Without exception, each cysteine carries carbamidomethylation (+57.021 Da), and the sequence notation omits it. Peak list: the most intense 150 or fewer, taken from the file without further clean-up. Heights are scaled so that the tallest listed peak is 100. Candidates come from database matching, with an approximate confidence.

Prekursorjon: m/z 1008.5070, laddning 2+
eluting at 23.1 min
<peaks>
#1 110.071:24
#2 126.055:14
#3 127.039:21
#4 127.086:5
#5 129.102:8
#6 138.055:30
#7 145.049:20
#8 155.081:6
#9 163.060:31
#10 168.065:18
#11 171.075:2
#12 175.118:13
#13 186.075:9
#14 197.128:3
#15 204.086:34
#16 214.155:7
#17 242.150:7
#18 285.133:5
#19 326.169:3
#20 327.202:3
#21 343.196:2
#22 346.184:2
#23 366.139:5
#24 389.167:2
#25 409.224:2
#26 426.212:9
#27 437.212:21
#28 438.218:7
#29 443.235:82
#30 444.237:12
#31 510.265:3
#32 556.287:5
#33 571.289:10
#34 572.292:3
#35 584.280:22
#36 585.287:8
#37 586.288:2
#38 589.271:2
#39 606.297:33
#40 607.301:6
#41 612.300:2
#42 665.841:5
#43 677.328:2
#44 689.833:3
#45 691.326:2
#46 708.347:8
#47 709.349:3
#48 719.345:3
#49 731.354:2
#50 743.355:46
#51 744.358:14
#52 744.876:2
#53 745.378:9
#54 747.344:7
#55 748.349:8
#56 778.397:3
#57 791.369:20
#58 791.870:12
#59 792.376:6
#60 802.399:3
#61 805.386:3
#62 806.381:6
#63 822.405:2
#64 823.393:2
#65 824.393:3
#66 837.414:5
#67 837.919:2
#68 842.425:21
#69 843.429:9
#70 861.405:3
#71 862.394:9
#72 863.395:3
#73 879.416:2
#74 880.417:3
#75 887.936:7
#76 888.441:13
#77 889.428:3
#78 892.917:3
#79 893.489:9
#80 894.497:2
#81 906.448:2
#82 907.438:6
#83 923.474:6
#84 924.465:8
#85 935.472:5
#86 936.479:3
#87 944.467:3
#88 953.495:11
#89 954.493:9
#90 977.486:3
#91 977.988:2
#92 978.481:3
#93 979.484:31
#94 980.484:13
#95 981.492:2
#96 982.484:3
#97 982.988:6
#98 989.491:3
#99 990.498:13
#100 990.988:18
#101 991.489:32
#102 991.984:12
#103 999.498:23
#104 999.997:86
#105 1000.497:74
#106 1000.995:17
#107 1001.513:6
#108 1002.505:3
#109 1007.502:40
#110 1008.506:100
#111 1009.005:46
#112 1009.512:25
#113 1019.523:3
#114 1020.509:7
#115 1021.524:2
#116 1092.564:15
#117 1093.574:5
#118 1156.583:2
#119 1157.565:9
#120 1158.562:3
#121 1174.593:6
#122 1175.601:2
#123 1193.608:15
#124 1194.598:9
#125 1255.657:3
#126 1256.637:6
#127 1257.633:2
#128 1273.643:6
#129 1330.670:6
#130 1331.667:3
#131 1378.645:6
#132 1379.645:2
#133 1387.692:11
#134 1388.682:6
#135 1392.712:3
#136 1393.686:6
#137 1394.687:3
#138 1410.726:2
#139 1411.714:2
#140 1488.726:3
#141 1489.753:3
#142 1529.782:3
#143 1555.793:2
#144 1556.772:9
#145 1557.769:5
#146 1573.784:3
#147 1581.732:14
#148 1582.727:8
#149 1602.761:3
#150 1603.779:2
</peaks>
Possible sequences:
- QLTANTGHTIHVHYPGNR (99%)
Modified residues: none
Monoisotopic mass: 2015.0086 Da
Mass error: -4.5 ppm
Share of listed intensity explained: 58%
Taxon: Homo sapiens
Peak identities: 1008.506: precursor^2, 999.997: precursor-17^2, 443.235: y4, 1000.497: precursor-17^2+i, 743.355: y6, 1009.005: precursor^2+i, 606.297: y5, 979.484: y8, 1009.512: precursor^2+2i, 110.071: imm H, 999.498: precursor-18^2, 842.425: y7, 1000.995: precursor-17^2+2i, 1193.608: y10, 1092.564: y9, 744.358: y6+i, 175.118: y1, 980.484: y8+i, 888.441: y16^2+i, 444.237: y4+i, 1387.692: y12, 843.429: y7+i, 1556.772: b14-17, 1157.565: b11-17, 426.212: y4-17, 214.155: a2, 1020.509: b10-17, 242.150: b2, 887.936: y16^2, 1330.670: y11, 1256.637: b12-17, 607.301: y5+i, 1393.686: b13-17, 155.081: PG internal, 1174.593: b11, 806.381: b8-17, 1093.574: y9+i, 127.086: PG-28 internal, 935.472: y17-18^2, 665.841: y11^2, 837.414: y15^2, 1557.769: b14-17+i, 778.397: b14-18^2, 1331.667: y11+i, 1394.687: b13-17+i, 1488.726: y13, 805.386: b8-18, 1019.523: b10-18, 510.265: b5-18, 1255.657: b12-18, 1392.712: b13-18, 1158.562: b11-17+i, 1573.784: b14, 326.169: b3-17, 1257.633: b12-17+i, 346.184: y3, 837.919: y15^2+i, 823.393: b8, 1410.726: b13, 612.300: b6-17, 879.416: y16-17^2, 589.271: y5-17, 906.448: b9-18, 1156.583: b11-18, 981.492: y8+2i, 1175.601: b11+i, 744.876: y13^2, 343.196: b3

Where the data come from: Species: Homo sapiens. Conditions of this sample: run type: fraction series; strain: MHCC97H; material: cells; health: hepatocellular carcinoma; method: Q Exactive, data-dependent LC-MS/MS. Fragmentation method: HCD.